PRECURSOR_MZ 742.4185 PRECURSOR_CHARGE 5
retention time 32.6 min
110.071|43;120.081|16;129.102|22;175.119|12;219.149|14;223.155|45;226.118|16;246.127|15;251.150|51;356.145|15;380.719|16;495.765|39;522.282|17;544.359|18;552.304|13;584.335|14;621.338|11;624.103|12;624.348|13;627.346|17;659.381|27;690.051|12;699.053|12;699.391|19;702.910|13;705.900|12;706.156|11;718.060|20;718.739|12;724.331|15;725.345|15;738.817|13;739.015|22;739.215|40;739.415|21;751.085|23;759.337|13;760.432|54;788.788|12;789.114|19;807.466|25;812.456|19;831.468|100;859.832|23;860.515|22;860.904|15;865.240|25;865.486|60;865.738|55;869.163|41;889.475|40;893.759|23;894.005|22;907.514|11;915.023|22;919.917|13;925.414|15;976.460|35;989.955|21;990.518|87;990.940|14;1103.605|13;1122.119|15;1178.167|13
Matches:
- HILYTHRIEKLPLVDEHGVLAGLITETDIQKR (firm)
PTMs: none
Error: +1.0 ppm
Share of listed intensity explained: 58%
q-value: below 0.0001
From protein: Inosine-5'-monophosphate dehydrogenase (guaB, B2UQ38)
Protein's organism: Akkermansia muciniphila
Measured neutral mass: 3707.056 Da
Fragment annotation:
110.071|43 (imm(H));120.081|16 (n/a);129.102|22 (n/a);175.119|12 (y1);219.149|14 (n/a);223.155|45 (a2);226.118|16 (n/a);246.127|15 (n/a);251.150|51 (b2);356.145|15 (n/a);380.719|16 (y6^2+);495.765|39 (y8^2+);522.282|17 (n/a);544.359|18 (y4);552.304|13 (y9^2+);584.335|14 (y16^3+);621.338|11 (n/a);624.103|12 (n/a);624.348|13 (n/a);627.346|17 (y17^3+);659.381|27 (y5);690.051|12 (n/a);699.053|12 (b17^3+);699.391|19 (b17^3+ iso1);702.910|13 (b11^2+);705.900|12 (n/a);706.156|11 (n/a);718.060|20 (b18^3+);718.739|12 (n/a);724.331|15 (n/a);725.345|15 (n/a);738.817|13 (parent-H2O^5+);739.015|22 (parent-NH3^5+);739.215|40 (parent-NH3^5+ iso1);739.415|21 (parent-NH3^5+ iso2);751.085|23 (b19^3+);759.337|13 (n/a);760.432|54 (y6);788.788|12 (b20^3+);789.114|19 (n/a);807.466|25 (y15^2+);812.456|19 (b21^3+);831.468|100 (b22^3+);859.832|23 (n/a);860.515|22 (n/a);860.904|15 (n/a);865.240|25 (n/a);865.486|60 (n/a);865.738|55 (n/a);869.163|41 (b23^3+);889.475|40 (y7);893.759|23 (n/a);894.005|22 (n/a);907.514|11 (n/a);915.023|22 (b15^2+);919.917|13 (n/a);925.414|15 (n/a);976.460|35 (n/a);989.955|21 (n/a);990.518|87 (y8);990.940|14 (n/a);1103.605|13 (y9);1122.119|15 (n/a);1178.167|13 (n/a)

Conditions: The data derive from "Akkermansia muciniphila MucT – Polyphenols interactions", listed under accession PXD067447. Organism: Akkermansia muciniphila ATCC BAA-835. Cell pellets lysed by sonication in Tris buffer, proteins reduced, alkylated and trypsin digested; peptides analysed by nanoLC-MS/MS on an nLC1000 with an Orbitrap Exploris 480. Peptides were produced with trypsin as the protease. Instrument = Orbitrap Exploris 480; fragmentation = HCD.